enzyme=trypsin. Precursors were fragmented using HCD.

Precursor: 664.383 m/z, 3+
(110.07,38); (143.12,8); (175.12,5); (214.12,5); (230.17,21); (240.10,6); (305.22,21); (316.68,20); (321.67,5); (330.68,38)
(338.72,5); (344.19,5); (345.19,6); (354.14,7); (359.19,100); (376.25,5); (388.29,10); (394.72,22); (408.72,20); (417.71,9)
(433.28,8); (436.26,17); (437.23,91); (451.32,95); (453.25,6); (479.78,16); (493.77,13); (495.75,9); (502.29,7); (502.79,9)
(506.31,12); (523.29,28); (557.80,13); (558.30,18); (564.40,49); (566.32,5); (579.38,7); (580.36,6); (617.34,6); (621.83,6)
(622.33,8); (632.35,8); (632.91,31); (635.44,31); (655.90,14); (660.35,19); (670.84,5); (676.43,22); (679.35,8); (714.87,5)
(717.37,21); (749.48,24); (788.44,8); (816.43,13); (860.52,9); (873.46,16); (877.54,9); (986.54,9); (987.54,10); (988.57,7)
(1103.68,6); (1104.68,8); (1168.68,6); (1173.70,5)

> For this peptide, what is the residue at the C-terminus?
Lysine, symbol K.

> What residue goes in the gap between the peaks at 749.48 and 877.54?
Here the gap is 128.06, a match for glutamine (Q) with its residue mass of 128.06.

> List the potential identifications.
[TMTpro]-MSHGVGLQQNALK[TMTpro]
Reliability: 0.99

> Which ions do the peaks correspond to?
110.07 is imm(H) | 214.12 is int(GVG) | 305.22 is cleaved tag | 321.67 is b3-H2O++ | 330.68 is b3++ | 359.19 is b4++ | 408.72 is b5++ | 436.26 is b1 | 437.23 is b6++ | 451.32 is y1 | 493.77 is b7++ | 523.29 is b2 | 557.80 is b8++ | 564.40 is y2 | 621.83 is b9++ | 622.33 is b9++ M+1 | 632.35 is a3 | 635.44 is y3 | 660.35 is b3 | 717.37 is b4 | 749.48 is y4 | 788.44 is a5 | 816.43 is b5 | 860.52 is y5-NH3 | 873.46 is b6 | 877.54 is y5 | 986.54 is b7 | 987.54 is b7 M+1 | 988.57 is y6-NH3

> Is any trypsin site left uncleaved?
No missed cleavages.

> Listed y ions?
y1, y2, y3, y4 and y5.

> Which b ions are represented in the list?
b1, b2, b3, b4, b5, b6, b7, b8 and b9.

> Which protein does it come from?
Homeobox protein Hox-D13 (HOXD13, P35453), residues 140 to 152.